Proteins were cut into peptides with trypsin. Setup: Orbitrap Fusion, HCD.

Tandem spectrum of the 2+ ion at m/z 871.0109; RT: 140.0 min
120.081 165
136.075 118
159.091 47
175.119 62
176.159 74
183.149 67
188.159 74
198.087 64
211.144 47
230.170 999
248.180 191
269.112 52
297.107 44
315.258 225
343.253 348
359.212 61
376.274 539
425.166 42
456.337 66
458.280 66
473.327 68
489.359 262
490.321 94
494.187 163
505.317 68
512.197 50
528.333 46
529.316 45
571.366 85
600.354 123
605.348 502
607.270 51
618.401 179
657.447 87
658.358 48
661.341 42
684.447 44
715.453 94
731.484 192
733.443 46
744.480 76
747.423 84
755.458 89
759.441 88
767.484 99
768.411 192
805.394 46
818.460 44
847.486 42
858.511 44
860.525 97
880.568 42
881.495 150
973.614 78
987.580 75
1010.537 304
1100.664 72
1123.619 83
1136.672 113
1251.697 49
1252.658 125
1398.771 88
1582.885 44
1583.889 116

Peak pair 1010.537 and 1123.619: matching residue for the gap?
Between the peaks lies a gap of 113.082, matching leucine or isoleucine (L/I), for which the residue mass is 113.084.

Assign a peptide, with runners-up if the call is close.
(+229.16)-IFDYLELEIK(+229.16) (99%)

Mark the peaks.
120.081 [imm(F)], 136.075 [imm(Y)], 230.170 [tag ion], 315.258 [a1], 343.253 [b1], 376.274 [y1], 489.359 [y2], 490.321 [b2], 605.348 [b3], 618.401 [y3], 731.484 [y4], 768.411 [b4], 860.525 [y5], 881.495 [b5], 973.614 [y6], 1010.537 [b6], 1123.619 [b7], 1136.672 [y7], 1251.697 [y8], 1252.658 [b8], 1398.771 [y9]